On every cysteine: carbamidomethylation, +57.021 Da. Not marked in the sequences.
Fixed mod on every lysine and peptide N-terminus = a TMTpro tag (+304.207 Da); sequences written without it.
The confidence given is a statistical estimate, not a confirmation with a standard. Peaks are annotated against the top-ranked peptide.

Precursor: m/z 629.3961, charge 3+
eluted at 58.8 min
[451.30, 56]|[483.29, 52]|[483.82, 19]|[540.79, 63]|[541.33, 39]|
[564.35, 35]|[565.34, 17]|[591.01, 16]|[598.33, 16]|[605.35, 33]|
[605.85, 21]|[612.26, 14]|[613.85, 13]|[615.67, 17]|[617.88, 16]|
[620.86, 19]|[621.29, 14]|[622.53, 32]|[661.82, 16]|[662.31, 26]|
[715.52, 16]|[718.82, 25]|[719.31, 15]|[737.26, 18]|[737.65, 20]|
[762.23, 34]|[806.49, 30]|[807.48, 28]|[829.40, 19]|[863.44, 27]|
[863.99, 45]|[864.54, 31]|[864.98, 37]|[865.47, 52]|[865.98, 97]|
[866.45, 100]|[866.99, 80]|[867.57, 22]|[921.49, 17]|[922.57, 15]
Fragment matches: y1 +K = 451.30, y2 +L = 564.35, y4 +EI = 806.49, y5 +D = 921.49, b3++ +LKD = 483.29, b4++ +D = 540.79, b5++ +E = 605.35, b6++ +I = 662.31, b7++ +L = 718.82, y2 isotope = 565.34
Proposed peptide: LKDDEILK
Certainty: 98%
Theoretical neutral mass: 1885.1706 Da | Mass error: -2.2 ppm | Intensity explained: 28% | Bonds covered: 5 of 7 | Protein's organism: Homo sapiens | Measured neutral mass: 1885.166 Da

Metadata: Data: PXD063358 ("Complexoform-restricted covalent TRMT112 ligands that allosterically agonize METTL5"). Source species: Homo sapiens. Experimental condition: strain: Ramos; material: cells; extract: streptavidin enrichment of probe-labelled proteins (protein-directed ABPP); method: TMT multiplex, MS3, Orbitrap; multiplexed conditions: DMSO or competitors FWG-1A, FWG-1B, FWG-2A, FWG-2B (50 µM, 3 h) followed by alkyne probes FWG-3A, FWG-3B, FWG-4A, FWG-4B (10 µM, 1 h); fraction: 07. The proteins were cleaved with trypsin. How were the ions fragmented? By CID. Fragments were measured at unit resolution, so match them within 0.5 m/z.